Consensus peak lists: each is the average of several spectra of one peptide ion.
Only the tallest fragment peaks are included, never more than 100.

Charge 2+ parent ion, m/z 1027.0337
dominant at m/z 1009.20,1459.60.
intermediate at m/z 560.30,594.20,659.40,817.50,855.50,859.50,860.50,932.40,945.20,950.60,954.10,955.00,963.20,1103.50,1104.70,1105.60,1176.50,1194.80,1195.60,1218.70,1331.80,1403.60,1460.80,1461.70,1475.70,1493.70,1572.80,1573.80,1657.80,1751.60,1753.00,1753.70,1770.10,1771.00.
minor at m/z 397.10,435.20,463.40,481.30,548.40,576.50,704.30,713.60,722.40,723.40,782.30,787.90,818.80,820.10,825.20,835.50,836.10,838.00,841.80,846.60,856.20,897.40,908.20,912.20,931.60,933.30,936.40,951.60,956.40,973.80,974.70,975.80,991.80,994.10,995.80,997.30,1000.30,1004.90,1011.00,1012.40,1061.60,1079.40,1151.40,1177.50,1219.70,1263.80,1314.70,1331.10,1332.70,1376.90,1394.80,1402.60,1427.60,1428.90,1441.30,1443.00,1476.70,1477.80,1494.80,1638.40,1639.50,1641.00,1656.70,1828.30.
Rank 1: ETIHLGALDEDSIVYIHK - near certain
Mods: none | Chemical formula: C92H145N23O30 | Calculated mass: 2052.0528 Da | Species: Escherichia coli
Annotated peaks: {"y3": 397.10, "b4": 481.30, "y4": 560.30, "b5": 594.20, "y5": 659.40, "b7-H2O": 704.30, "b7": 722.40, "b7 isotope": 723.40, "b8-H2O": 817.50, "b8": 835.50, "y15^2": 855.50, "y7": 859.50, "y7 isotope": 860.50, "b9-H2O": 932.40, "b9-H2O isotope": 933.30, "b9": 950.60, "b9 isotope": 951.60, "y8": 974.70, "y8 isotope": 975.80, "b10-H2O": 1061.60, "b10": 1079.40, "y9": 1103.50, "y9 isotope": 1104.70, "b11-H2O": 1176.50, "b11-H2O isotope": 1177.50, "b11": 1194.80, "y10": 1218.70, "y10 isotope": 1219.70, "y11-NH3": 1314.70, "y11": 1331.80, "y11 isotope": 1332.70, "b13": 1394.80, "y12": 1402.60, "y13": 1459.60, "b14-H2O": 1475.70, "b14-H2O isotope": 1476.70, "b14": 1493.70, "b14 isotope": 1494.80, "y14": 1572.80, "y14 isotope": 1573.80, "b15": 1656.70, "b16": 1770.10, "b16 isotope": 1771.00}

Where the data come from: The sample originates from Escherichia coli. Fragmented using CID. Expect fragment mass errors of up to 0.5 m/z.